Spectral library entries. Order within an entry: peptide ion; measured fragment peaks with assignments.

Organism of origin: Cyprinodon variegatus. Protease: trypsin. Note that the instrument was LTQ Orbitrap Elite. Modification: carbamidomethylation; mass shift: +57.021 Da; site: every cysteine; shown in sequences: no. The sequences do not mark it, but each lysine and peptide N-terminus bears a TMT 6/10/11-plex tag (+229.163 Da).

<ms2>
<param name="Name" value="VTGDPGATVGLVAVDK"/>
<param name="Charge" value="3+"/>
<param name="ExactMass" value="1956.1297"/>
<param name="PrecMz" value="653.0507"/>
<Mz>120.0809 143.1180 155.0815 171.1129 173.1287 186.1532 199.1440 230.1702 251.2479 253.2420 255.2609 257.2556 257.2680 258.1446 261.2686 301.2449 309.1556 329.2384 376.2755 378.7079 414.2269 429.0890 433.2967 455.7451 487.3107 491.3042 553.2921 590.3700 602.3347 647.4288 661.4076 756.4092 760.4774 799.4476 827.4487 910.4855 928.4929 930.5758 1084.5818 1623.5537</Mz>
<abundance>0.057 0.053 0.069 0.081 0.048 0.047 0.075 0.291 0.341 0.372 0.217 0.079 0.071 0.098 0.053 0.045 0.117 0.079 0.333 0.108 0.080 0.122 0.057 0.115 0.043 0.234 0.076 0.295 1.000 0.044 0.486 0.395 0.228 0.111 0.421 0.225 0.396 0.113 0.258 0.047</abundance>
<ann>"" "int GL-CO" "int PG" "int GL" "" "" "" "whole tag" "" "" "" "" "" "int TVG" "" "a1" "" "b1" "y1" "" "" "" "" "" "b3" "y2" "" "y3" "b4" "" "y4" "b6" "y5" "a7" "b7" "b8-H2O" "b8" "y7" "b10" ""</ann>
</ms2>
Estimated probability: 99%

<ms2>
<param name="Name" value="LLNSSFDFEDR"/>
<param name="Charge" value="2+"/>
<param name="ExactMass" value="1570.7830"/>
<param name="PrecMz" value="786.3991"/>
<Mz>120.0809 158.0931 175.1192 186.1535 188.1604 230.1704 235.1079 251.2478 253.2423 255.2489 255.2612 257.2552 257.2681 261.2688 263.1036 273.1192 290.1454 315.2596 343.2548 350.1351 419.1888 429.0867 456.3402 490.2549 566.2570 570.3814 744.4447 1006.5448 1108.6177 1116.4497 1155.8796 1196.2944 1277.7511 1326.0764 1394.6725 1414.6530 1415.6564 1428.8982 1504.2430 1521.2527</Mz>
<abundance>0.300 0.083 0.460 0.079 0.070 1.000 0.066 0.603 0.638 0.865 0.464 0.319 0.298 0.220 0.070 0.111 0.199 0.249 0.323 0.056 0.072 0.156 0.120 0.057 0.389 0.093 0.104 0.134 0.064 0.117 0.063 0.059 0.060 0.061 0.060 0.093 0.204 0.064 0.061 0.060</abundance>
<ann>"imm. F" "y1-NH3" "y1" "" "" "whole tag" "" "" "" "" "" "" "" "" "" "y2-NH3" "y2" "a1" "b1" "int SFD" "y3" "" "b2" "" "y4" "b3" "b5" "b7" "" "y9" "" "" "" "" "" "" "" "" "" ""</ann>
</ms2>
Estimated probability: 99%

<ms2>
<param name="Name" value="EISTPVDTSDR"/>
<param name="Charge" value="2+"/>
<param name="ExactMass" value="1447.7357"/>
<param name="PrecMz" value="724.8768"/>
<Mz>158.0926 169.1337 175.1189 197.1289 230.1704 251.2482 253.2420 255.2485 255.2616 257.2554 257.2680 261.2692 273.1194 312.1555 331.2181 359.2132 360.1517 377.1786 413.2033 434.1997 444.3026 472.2973 478.2266 541.3190 559.3292 576.2253 616.3506 632.3820 642.3672 660.3765 772.3467 789.3733 971.5221 977.4512 1090.5372 1275.6096 1291.6140 1293.6262 1404.7173 1448.7418</Mz>
<abundance>0.109 0.145 0.708 0.085 0.555 0.518 0.479 1.000 0.429 0.271 0.284 0.176 0.120 0.277 0.314 0.593 0.096 0.075 0.102 0.094 0.134 0.211 0.868 0.088 0.316 0.080 0.097 0.159 0.174 0.547 0.122 0.342 0.160 0.175 0.210 0.088 0.188 0.612 0.079 0.468</abundance>
<ann>"y1-NH3" "int PV-CO" "y1" "int PV" "whole tag" "" "" "" "" "" "" "" "y2-NH3" "int PVD" "a1" "b1" "y3-NH3" "y3" "int TPVD" "" "a2" "b2" "y4" "b3-H2O" "b3" "y5-NH3" "" "a4" "b4-H2O" "b4" "y7-NH3" "y7" "b7" "y9" "y10" "" "" "" "" "precursor"</ann>
</ms2>
Estimated probability: 99%

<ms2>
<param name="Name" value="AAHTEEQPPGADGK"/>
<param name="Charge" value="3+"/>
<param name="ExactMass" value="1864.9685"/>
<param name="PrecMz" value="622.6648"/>
<Mz>101.0706 110.0714 155.0814 226.1187 230.1702 251.2480 255.2484 255.2613 257.2554 261.2686 283.6662 301.2075 372.2446 376.2755 425.7164 429.0899 433.2968 481.3087 509.3033 548.3244 559.3285 564.3449 566.3246 582.3569 592.3389 610.3514 619.3610 676.3824 693.3863 695.3639 711.3950 721.3786 739.3922 773.4357 840.4403 868.4354 870.4882 968.4958 978.4834 996.4907</Mz>
<abundance>0.047 0.117 0.074 0.052 0.308 0.268 0.613 0.307 0.103 0.073 0.070 0.110 0.390 0.079 0.067 0.071 0.394 0.331 0.657 0.170 0.123 0.146 0.051 0.132 0.322 0.376 0.134 0.412 0.111 0.075 0.141 0.233 0.426 1.000 0.169 0.398 0.449 0.045 0.057 0.082</abundance>
<ann>"imm. Q" "imm. H" "int PG" "int QP" "whole tag" "" "" "" "" "" "" "b1" "b2" "y1" "b6-H2O++" "" "y2" "a3" "b3" "y3" "" "" "" "a4" "b4-H2O" "b4" "y4" "y5" "" "" "a5" "b5-H2O" "b5" "y6" "a6" "b6" "y7" "a7" "b7-H2O" "b7"</ann>
</ms2>
Estimated probability: 99%

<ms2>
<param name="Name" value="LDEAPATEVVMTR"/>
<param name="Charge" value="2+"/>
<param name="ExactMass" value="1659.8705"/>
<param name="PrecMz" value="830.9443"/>
<Mz>169.0970 175.1190 186.1531 230.1701 251.2477 252.1342 255.2488 255.2610 257.2555 257.2678 259.1398 261.2686 270.1449 276.1665 315.2595 343.2546 390.1807 399.1874 429.0882 458.2814 498.2552 506.2751 559.3284 587.3243 605.3441 630.3654 658.3607 826.4513 909.4838 927.4971 1003.5225 1056.5439 1074.5620 1203.6016 1318.6392 1319.6239 1488.7189 1503.7505 1505.7566 1660.8749</Mz>
<abundance>0.143 0.420 0.109 0.825 0.595 0.151 1.000 0.620 0.408 0.344 0.172 0.253 0.129 0.115 0.178 0.169 0.091 0.301 0.134 0.586 0.202 0.118 0.290 0.481 0.161 0.089 0.769 0.236 0.090 0.121 0.363 0.332 0.210 0.455 0.143 0.091 0.178 0.328 0.671 0.251</abundance>
<ann>"int AP" "y1" "" "whole tag" "" "int PAT-H2O" "" "" "" "" "y2-NH3" "" "int PAT" "y2" "a1" "b1" "y3-NH3" "int PATE" "" "b2" "int PATEV" "y4" "a3" "b3" "y5" "a4" "b4" "b6" "b7-H2O" "b7" "y9" "b8" "y10" "y11" "y12" "" "" "" "" "precursor"</ann>
</ms2>
Estimated probability: 99%

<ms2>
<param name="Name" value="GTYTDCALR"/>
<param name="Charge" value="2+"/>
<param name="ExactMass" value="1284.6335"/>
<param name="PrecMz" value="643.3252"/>
<Mz>104.0524 133.0433 136.0755 143.1180 158.0924 175.1191 183.1491 186.1530 201.1057 230.1705 232.0752 251.2479 255.2488 255.2612 257.2550 259.2620 259.2745 261.2684 271.1768 287.1925 325.1876 388.2400 429.0887 433.2961 519.2707 534.3461 551.3025 605.3805 652.3505 702.4344 719.4792 767.3759 836.3965 899.4144 927.4107 998.4476 1056.4823 1128.5084 1130.5179 1285.6361</Mz>
<abundance>0.063 0.147 0.107 0.067 0.105 0.384 0.109 0.055 0.070 0.327 0.079 0.770 1.000 0.503 0.335 0.130 0.153 0.196 0.066 0.062 0.067 0.090 0.141 0.102 0.359 0.099 0.205 0.088 0.122 0.290 0.077 0.534 0.072 0.146 0.143 0.132 0.080 0.129 0.454 0.175</abundance>
<ann>"" "imm. C(cam)" "imm. Y" "" "y1-NH3" "y1" "" "" "" "whole tag" "" "" "" "" "" "" "" "" "y2-NH3" "b1" "" "b2" "" "" "y4" "" "b3" "" "b4" "" "" "b5" "" "a6" "b6" "b7" "" "" "" "precursor"</ann>
</ms2>
Estimated probability: 99%